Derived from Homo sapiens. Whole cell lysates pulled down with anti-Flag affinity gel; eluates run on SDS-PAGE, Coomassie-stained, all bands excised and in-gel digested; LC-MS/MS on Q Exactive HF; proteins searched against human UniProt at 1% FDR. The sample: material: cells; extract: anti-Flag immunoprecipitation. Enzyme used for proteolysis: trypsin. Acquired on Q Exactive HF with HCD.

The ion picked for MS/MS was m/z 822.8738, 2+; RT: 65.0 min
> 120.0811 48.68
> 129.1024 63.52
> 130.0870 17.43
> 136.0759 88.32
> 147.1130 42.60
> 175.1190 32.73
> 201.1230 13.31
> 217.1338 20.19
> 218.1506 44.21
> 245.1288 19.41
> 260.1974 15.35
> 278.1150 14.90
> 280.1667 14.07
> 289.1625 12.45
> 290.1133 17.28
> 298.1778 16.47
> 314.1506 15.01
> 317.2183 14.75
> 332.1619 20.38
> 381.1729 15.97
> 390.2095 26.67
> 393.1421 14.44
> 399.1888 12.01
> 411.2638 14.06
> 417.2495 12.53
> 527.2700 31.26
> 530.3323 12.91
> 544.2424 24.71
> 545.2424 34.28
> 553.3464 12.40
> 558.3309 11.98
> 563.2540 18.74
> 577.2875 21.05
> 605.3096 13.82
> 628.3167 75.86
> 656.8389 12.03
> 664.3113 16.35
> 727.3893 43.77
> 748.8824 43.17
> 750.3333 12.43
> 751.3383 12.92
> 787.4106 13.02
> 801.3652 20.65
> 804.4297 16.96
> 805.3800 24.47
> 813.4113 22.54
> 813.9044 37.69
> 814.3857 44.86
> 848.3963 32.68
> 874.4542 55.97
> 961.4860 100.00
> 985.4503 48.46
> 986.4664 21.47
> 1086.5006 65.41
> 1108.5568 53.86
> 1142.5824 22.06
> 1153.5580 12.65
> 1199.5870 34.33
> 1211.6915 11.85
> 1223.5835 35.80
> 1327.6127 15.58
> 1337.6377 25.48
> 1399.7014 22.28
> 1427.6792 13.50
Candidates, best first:
- GSYNDFSFVTHTNR: confident, 99%
Chemical formula: C72H101N21O24
Error: +0.1 ppm
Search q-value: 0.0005
Protein match: Phosphatidylserine decarboxylase proenzyme, mitochondrial (PISD, Q9UG56)
Taxon: Homo sapiens
Residues the ladder does not order: G1-Y3
Peaks accounted for: 120.0811 immonium F | 136.0759 immonium Y | 175.1190 y1 | 289.1625 y2 | 290.1133 b3-H2O | 390.2095 y3 | 393.1421 internal-YND | 527.2700 y4 | 628.3167 y5 | 727.3893 y6 | 874.4542 y7 | 961.4860 y8 | 1108.5568 y9 | 1223.5835 y10 | 1337.6377 y11